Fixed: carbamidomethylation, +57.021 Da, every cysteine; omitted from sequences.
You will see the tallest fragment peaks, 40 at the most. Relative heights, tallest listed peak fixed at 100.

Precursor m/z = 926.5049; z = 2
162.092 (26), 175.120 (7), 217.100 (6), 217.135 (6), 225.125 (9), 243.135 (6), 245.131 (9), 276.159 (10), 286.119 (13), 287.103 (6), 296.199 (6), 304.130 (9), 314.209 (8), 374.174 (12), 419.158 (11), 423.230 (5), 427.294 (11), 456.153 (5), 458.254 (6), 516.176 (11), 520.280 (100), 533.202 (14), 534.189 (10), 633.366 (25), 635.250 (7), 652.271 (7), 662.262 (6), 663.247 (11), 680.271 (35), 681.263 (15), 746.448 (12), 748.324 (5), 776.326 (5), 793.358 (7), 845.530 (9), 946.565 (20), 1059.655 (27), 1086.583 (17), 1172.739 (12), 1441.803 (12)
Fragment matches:
* 162.092 = a1
* 217.135 = int. PF-CO
* 245.131 = int. PF
* 276.159 = y2
* 286.119 = b2-H2O
* 287.103 = b2-NH3
* 296.199 = int. LTV-H2O
* 304.130 = b2
* 314.209 = int. LTV
* 374.174 = int. PFE
* 419.158 = b3
* 423.230 = y3
* 427.294 = int. ILTV
* 516.176 = b4-NH3
* 520.280 = y4
* 533.202 = b4
* 633.366 = y5
* 662.262 = b5-H2O
* 663.247 = b5-NH3
* 680.271 = b5
* 746.448 = y6
* 776.326 = b6-NH3
* 793.358 = b6
* 845.530 = y7
* 946.565 = y8
* 1059.655 = y9
* 1172.739 = y10
Peptide candidates:
1) [+42.0106]-FNDNFILTVILPFEK [70%]
Observed mass: 1850.995 Da

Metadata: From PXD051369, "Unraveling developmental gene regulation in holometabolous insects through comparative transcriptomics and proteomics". Sampled organism(s): Bombyx mori. Developmental time course of the silkworm Bombyx mori covering egg, larval, pupal and adult stages, profiled by paired proteomics and 3' RNA-seq from the same whole-animal samples. Five pooled replicates per timepoint were measured by label-free single-shot proteomics to characterise stage-specific protein dynamics and compare them with transcripts and with Drosophila melanogaster. The sample: material: whole animal; time: egg, freshly laid (white); stage: egg. Proteins were digested with trypsin. Fragmentation: HCD; instrument: Orbitrap Exploris 480.